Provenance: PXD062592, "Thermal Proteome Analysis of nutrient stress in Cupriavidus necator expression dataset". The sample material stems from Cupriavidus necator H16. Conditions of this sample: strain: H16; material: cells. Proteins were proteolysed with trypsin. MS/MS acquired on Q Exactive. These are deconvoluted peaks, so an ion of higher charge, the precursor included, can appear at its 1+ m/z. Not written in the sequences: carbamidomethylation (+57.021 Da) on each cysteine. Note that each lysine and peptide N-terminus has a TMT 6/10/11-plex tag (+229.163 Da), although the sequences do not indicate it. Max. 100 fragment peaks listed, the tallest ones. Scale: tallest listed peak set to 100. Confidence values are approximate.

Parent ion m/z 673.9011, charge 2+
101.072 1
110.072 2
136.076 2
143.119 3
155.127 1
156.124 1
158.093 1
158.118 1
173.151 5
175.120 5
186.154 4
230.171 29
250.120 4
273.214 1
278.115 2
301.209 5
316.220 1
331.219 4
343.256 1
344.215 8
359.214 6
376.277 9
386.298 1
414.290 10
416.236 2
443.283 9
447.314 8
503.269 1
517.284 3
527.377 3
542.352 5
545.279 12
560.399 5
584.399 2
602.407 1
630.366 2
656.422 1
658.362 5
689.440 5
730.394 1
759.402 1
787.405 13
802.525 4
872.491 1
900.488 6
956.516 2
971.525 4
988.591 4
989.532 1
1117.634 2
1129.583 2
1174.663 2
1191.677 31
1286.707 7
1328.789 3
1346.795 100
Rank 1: EGEIEIAK
Assignment confidence: high
Alternative assignments: none found
Mods: only the fixed ones | Chemical formula: C54[13C]8H105N11[15N]2O19 | Monoisotopic mass: 1345.7859 Da | Precursor error: +1.3 ppm | Explained intensity: 62% | Bond coverage: 7 of 7 | Residues the ladder does not order: none
Assigned peaks: 230.171 intact tag | 331.219 a(1) | 359.214 b(1) | 376.277 y(1) | 416.236 b(2) | 447.314 y(2) | 517.284 a(3) | 545.279 b(3) | 560.399 y(3) | 630.366 a(4) | 658.362 b(4) | 689.440 y(4) | 787.405 b(5) | 802.525 y(5) | 872.491 a(6) | 900.488 b(6) | 971.525 b(7) | 988.591 y(7) | 1346.795 precursor